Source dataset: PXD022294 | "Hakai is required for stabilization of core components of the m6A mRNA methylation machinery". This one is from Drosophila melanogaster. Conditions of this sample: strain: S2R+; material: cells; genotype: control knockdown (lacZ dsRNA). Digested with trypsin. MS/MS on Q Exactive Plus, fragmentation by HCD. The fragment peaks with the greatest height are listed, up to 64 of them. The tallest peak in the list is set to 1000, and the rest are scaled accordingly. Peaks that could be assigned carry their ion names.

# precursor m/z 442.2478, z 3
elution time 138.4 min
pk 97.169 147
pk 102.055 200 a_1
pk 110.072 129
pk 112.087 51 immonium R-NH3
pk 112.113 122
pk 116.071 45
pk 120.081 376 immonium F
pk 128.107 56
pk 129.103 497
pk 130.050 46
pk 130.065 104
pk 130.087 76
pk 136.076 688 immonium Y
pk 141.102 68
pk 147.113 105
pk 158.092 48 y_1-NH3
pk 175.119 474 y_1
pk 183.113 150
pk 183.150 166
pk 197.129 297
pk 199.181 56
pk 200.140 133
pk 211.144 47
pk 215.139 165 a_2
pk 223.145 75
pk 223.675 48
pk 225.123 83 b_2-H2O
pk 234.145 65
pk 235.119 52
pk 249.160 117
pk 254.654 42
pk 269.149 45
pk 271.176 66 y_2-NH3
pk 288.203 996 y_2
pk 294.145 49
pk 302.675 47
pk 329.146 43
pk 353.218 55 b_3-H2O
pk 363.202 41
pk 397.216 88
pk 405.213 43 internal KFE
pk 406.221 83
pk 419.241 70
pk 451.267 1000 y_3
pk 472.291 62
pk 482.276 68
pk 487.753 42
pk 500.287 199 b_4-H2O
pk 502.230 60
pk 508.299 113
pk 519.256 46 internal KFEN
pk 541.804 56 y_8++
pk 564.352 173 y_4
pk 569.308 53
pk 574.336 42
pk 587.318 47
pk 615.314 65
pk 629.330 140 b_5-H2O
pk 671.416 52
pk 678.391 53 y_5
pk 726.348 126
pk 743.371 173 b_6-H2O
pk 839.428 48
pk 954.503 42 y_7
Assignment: EIKFENLYIR, probability 99%
Mods: none
Cleavages seen: 7 of 9
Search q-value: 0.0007
Protein match: HECT-type E3 ubiquitin transferase (HUWE1, X2JF73)
Organism: Drosophila melanogaster
Neutral mass: 1323.722 Da
Order taken from the database: E1-I2, F4-E5